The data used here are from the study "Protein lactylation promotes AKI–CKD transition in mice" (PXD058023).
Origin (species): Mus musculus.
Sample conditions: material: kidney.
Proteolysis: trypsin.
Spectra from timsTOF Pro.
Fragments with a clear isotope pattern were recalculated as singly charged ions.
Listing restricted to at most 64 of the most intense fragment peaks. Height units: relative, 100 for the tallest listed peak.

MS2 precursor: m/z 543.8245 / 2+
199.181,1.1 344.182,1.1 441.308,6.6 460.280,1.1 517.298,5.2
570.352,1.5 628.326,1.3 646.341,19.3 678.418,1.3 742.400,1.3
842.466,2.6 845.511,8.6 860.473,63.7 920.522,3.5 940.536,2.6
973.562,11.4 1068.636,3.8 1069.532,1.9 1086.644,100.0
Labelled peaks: 460.280 [y4], 517.298 [y5 +G], 646.341 [y6 +E], 860.473 [y7 +K(+86.04)], 973.562 [y8 +I], 441.308 [b3 +LIK(+86.04)], 570.352 [b4 +E], 742.400 [b6 +GD], 940.536 [b8 +VV], 628.326 [y6-H2O], 842.466 [y7-H2O], 199.181 [a2], 1086.644 [p], 344.182 [int K(+86.04)E]
Ranking:
1) LIK(+86.04)EGDVVK: 90%
Molecular formula: C49H87N11O16
Theoretical neutral mass: 1085.6332 Da
Precursor mass error: +1.1 ppm
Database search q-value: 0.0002
Protein's organism: Mus musculus